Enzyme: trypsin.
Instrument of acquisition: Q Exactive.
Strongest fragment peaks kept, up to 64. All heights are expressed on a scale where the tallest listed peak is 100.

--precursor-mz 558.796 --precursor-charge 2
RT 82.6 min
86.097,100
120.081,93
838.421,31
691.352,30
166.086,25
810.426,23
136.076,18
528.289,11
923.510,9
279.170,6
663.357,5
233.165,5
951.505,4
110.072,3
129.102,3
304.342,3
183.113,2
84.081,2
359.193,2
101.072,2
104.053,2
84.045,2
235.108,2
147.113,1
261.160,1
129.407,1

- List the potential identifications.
  RAQTAYFIF 0.98

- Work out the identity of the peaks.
  166.086 -> y(1) | 279.170 -> y(2) | 528.289 -> b(5) | 691.352 -> b(6) | 838.421 -> b(7) | 951.505 -> b(8) | 261.160 -> y(2)-H2O | 663.357 -> a(6) | 810.426 -> a(7) | 923.510 -> a(8) | 235.108 -> internal-AY | 84.045 -> Q-NH3 immonium | 86.097 -> L/I immonium | 101.072 -> Q immonium | 120.081 -> F immonium | 136.076 -> Y immonium